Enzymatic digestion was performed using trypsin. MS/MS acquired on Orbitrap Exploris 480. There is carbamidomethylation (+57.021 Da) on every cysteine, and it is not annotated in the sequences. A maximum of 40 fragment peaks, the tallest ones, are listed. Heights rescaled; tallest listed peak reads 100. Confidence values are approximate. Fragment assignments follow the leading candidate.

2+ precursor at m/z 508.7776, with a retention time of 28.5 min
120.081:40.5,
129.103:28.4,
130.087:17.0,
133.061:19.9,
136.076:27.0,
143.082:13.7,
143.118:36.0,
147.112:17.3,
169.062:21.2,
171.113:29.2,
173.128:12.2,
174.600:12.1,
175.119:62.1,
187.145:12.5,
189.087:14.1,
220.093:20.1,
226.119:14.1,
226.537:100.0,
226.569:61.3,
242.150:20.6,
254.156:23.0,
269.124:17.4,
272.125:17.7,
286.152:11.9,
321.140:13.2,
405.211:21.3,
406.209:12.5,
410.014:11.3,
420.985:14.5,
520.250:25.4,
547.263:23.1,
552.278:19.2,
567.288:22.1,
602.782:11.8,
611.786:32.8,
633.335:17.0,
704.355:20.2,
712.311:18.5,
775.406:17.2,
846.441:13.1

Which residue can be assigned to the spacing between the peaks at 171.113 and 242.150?
The distance between the peaks is 71.037, which fits the residue mass of alanine (A), 71.037.

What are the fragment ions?
175.119: y1 | 406.209: y4 | 520.250: y5 | 633.335: y6 | 775.406: y8 | 846.441: y9 | 171.113: b2 | 242.150: b3 | 143.118: a2

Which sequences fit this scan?
GLAAALNSSGR
Confidence: confident, 99%